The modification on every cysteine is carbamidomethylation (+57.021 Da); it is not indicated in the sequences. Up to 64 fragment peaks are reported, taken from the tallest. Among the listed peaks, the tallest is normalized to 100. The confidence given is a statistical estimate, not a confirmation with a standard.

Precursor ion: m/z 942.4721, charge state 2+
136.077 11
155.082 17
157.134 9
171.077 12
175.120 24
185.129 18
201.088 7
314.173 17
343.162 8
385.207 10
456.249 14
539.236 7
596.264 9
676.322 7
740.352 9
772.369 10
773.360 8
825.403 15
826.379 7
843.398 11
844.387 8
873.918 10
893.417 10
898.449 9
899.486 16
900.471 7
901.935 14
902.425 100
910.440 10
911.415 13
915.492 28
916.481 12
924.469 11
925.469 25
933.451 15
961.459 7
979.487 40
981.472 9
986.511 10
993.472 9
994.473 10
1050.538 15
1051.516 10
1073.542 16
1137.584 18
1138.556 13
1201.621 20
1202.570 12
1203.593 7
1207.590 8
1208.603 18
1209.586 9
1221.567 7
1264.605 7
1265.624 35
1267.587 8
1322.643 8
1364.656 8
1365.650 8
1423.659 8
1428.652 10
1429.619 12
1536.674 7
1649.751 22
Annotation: y1 175.120; y9 979.487; y10 1050.538; y12 1208.603; y13 1265.624; y14 1428.652; b2 185.129; b3 314.173; b4 385.207; b5 456.249; b7 676.322; y9-CH4SO 915.492; y9-H2O 961.459; y13-CH4SO 1201.621; a2 157.134; prec-H2O++ 933.451; int SAPS 343.162; imm. Y 136.077
Candidates, best first:
- ALQ(+0.98)AAYGASAPSM(+15.99)TSATLR: 0.80
- ALQ(+0.98)AAYGASAP(+15.99)SMTSATLR: 0.20
The site of the modification is ambiguous.
Organism: Homo sapiens
Neutral mass: 1882.930 Da

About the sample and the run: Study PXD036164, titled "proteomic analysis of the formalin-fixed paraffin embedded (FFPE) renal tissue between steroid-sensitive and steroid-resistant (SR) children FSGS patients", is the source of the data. Origin (species): Homo sapiens. Experimental condition: material: kidney biopsy, formalin-fixed paraffin-embedded; clinical group: focal segmental glomerulosclerosis (children). The digesting enzyme was trypsin. MS instrument: Q Exactive HF | fragmentation: HCD.